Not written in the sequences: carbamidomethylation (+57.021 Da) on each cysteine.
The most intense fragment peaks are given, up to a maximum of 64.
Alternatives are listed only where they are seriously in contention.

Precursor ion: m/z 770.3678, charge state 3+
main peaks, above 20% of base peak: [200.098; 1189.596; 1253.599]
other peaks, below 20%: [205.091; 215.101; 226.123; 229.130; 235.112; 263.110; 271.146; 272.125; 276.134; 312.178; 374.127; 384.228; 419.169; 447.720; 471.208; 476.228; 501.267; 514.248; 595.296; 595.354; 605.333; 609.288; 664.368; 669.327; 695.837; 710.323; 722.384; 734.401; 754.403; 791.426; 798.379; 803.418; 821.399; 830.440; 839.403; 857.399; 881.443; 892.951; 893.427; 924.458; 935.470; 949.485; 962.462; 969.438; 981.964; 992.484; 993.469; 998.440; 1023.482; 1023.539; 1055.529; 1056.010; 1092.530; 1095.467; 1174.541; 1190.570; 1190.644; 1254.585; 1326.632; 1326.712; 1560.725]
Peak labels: {"y5": 669.327, "y6 +E": 798.379, "y8 +AE": 998.440, "y11 +PSA": 1253.599, "y12²⁺ +H": 695.837, "y14 +GI": 1560.725, "y15²⁺ +V": 830.440, "y17²⁺ +ST": 924.458, "y18²⁺ +D": 981.964, "y19²⁺ +F": 1055.529, "b2 +AQ": 200.098, "y5-CH4SO": 605.333, "y10-CH4SO": 1092.530, "y11-CH4SO": 1189.596, "y12-CH4SO": 1326.632, "y15-H2O²⁺": 821.399, "b18-NH3²⁺": 935.470, "internal AAE": 272.125, "internal QF": 276.134, "y11 iso1": 1254.585}
Plausible peptides:
  AQFDSTVGIHPSAAEEFVTM(+15.99)R [firm]
PTMs: oxidation on M20 | Formula: C100H153N27O34S | Theoretical neutral mass: 2308.0794 Da | Precursor mass error: +0.9 ppm | Explained intensity: 56% | Backbone bonds with an ion: 10 of 20 | Protein: Glutathione reductase (COLO4_20266, A0A1R3J0S5) | Residues: 460-480 | Organism: Corchorus olitorius | Observed mass: 2308.082 Da

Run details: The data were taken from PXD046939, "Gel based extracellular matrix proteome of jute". organism=Corchorus olitorius. Seedling ECM isolated by grinding, washing, CaCl2 extraction, filtration, concentration and dialysis; 1-D SDS-PAGE, Coomassie staining, in-gel trypsin digestion of bands; Eksigent nanoLC C18 on TripleTOF 6600, positive IDA mode. Conditions of this sample: strain: O-4; material: seedling. The peptides come from proteins digested with trypsin. The instrument used was TripleTOF 6600.